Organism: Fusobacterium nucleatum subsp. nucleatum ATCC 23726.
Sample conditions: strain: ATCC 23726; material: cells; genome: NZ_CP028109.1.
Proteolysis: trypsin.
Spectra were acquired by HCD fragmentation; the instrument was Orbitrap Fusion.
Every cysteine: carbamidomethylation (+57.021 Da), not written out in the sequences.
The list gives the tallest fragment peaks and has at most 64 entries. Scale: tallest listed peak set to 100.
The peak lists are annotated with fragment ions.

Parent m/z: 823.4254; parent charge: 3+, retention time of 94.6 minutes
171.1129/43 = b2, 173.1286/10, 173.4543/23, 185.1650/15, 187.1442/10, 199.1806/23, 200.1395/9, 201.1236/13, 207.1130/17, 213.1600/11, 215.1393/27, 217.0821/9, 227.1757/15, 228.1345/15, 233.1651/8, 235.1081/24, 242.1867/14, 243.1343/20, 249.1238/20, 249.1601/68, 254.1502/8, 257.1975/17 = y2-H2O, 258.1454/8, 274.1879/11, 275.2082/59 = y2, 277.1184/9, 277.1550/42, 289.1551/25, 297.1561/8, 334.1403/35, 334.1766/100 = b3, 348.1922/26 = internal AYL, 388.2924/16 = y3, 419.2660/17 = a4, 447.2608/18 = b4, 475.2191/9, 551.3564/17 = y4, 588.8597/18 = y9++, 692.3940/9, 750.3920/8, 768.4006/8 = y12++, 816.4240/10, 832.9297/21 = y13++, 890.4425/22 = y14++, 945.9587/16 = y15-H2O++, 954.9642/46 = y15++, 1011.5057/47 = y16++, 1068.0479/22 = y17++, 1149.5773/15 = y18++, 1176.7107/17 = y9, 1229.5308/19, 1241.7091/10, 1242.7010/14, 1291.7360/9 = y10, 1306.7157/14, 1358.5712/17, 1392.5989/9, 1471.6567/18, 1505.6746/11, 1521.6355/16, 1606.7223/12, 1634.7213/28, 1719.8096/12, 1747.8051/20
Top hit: VAYLIEDEEDDIRNIEYIKK (confidence 99%)
Calculated monoisotopic mass: 2467.2482 Da; Precursor error: +2.5 ppm; Intensity explained: 43%; Bonds covered: 12 of 19; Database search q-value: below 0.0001; Protein match: Cupin domain protein (HMPREF0397_1785, D5RF00); Position in protein: 58-77; Protein's organism: Fusobacterium nucleatum; Observed mass: 2467.254 Da; Order not shown by the fragments: V1-A2, E9-D10, I12-E16